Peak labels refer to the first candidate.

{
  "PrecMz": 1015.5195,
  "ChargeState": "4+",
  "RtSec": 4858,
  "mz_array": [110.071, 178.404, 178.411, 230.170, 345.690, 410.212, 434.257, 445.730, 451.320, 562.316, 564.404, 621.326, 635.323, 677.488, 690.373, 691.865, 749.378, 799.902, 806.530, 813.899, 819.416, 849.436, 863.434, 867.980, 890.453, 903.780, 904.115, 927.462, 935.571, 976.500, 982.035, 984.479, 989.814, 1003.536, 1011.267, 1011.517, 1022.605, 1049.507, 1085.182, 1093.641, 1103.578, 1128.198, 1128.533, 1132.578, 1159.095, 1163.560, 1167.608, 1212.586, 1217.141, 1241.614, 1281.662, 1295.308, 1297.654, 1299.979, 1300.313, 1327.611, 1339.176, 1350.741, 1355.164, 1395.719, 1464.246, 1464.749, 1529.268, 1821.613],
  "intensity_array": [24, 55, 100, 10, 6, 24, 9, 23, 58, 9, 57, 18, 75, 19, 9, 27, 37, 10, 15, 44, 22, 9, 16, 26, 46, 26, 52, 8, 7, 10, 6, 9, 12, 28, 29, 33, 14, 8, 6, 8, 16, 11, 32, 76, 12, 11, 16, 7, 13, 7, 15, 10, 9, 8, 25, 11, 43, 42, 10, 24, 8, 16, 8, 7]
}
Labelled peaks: H immonium 110.071, b(1) 434.257, y(1) 451.320, b(2) 562.316, y(2) 564.404, b(8)++ 635.323, y(3) 677.488, b(3) 690.373, b(9)++ 691.865, b(10)++ 749.378, y(4) 806.530, b(11)++ 813.899, b(4) 819.416, b(12)++ 863.434, y(12)++ 867.980, b(5) 890.453, b(20)+++ 903.780, b(20)+++ 13C 904.115, b(13)++ 927.462, y(5) 935.571, y(22)+++ 976.500, y(14)++ 982.035, b(14)++ 984.479, b(6) 1003.536, precursor-NH3++++ 1011.267, precursor-NH3++++ 13C 1011.517, y(6) 1022.605, b(25)+++ 1085.182, y(7) 1093.641, y(16)++ 1103.578, b(26)+++ 1128.198, b(26)+++ 13C 1128.533, b(7) 1132.578, y(17)-NH3++ 1159.095, y(17)++ 1167.608, y(18)++ 1217.141, y(19)++ 1281.662, b(19)++ 1297.654, y(20)++ 1339.176, y(9) 1350.741, b(20)++ 1355.164, y(21)++ 1395.719, y(22)++ 1464.246, y(22)++ 13C 1464.749
Putative IDs: {"[+304.2071]-EQQEAIEHIDEVQNEIDRLN[+0.9840]EQASEEILK[+304.2071]": 0.95}
Modifications: a TMTpro tag on the N-terminus, deamidation on N20 and a TMTpro tag on K29; Share of listed intensity explained: 74%; Cleavages seen: 25 of 28; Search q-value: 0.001; Organism: Homo sapiens

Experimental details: Organism of origin: Homo sapiens. Sample conditions: strain: HCT116; material: cell lysate; extract: soluble fraction after 48-58 °C heat gradient; multiplexed treatments: water control, O-acetyl-ADP-ribose, ADP-ribose, nicotinamide, NAD, AMP (1 mM each). Protease: trypsin. Fragmentation was carried out by HCD, with Orbitrap Fusion Lumos as the instrument.